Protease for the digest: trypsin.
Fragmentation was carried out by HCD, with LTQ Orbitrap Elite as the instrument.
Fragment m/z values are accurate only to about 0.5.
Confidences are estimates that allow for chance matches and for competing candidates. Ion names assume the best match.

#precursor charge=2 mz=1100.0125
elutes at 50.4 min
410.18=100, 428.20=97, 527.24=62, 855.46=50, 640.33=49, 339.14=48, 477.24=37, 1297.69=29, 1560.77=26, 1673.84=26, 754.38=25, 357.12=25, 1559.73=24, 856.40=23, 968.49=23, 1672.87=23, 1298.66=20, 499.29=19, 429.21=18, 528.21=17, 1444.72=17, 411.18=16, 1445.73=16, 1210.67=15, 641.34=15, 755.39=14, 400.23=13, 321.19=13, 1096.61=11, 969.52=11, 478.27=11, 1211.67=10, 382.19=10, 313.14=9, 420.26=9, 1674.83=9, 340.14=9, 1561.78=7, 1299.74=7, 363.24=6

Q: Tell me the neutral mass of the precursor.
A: 2198.010 Da = 2 × (m/z − 1.00728).

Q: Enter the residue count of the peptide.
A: Its length is 21 residues.

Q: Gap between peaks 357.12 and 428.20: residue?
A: gap=71.08; residue=alanine (A); residue mass=71.04

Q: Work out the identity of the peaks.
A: 363.24 [y3+ +SEK], 420.26 [y4+ +G], 477.24 [y5+ +G], 754.38 [y7+ +NY], 855.46 [y8+ +T], 968.49 [y9+ +I], 1096.61 [y10+ +Q], 1210.67 [y11+ +N], 1297.69 [y12+ +S], 1444.72 [y13+ +F], 1672.87 [y15+ +LD], 357.12 [b4+], 428.20 [b5+ +A], 527.24 [b6+ +V], 755.39 [b8+ +LD], 1445.73 [b14+], 339.14 [b4-H2O+], 410.18 [b5-H2O+], 400.23 [a5+], 499.29 [a6+], 640.33 [y6+ or b7+], 1559.73 [y14+ or b15+], 429.21 [b5+ iso1], 478.27 [y5+ iso1], 528.21 [b6+ iso1], 856.40 [y8+ iso1], 969.52 [y9+ iso1], 1211.67 [y11+ iso1], 1298.66 [y12+ iso1], 1673.84 [y15+ iso1]

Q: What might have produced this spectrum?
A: [Gln->pyro-Glu]-QGSTAVLDFSNQITNYGGSEK (prob. 0.99)

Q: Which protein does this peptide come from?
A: GerMN domain-containing protein (Ccel_1351, B8I1A7, Ruminiclostridium cellulolyticum), residues 323 to 343.

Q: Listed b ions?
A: b4, b5, b6, b8 and b14.

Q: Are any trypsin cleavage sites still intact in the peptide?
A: No site was missed.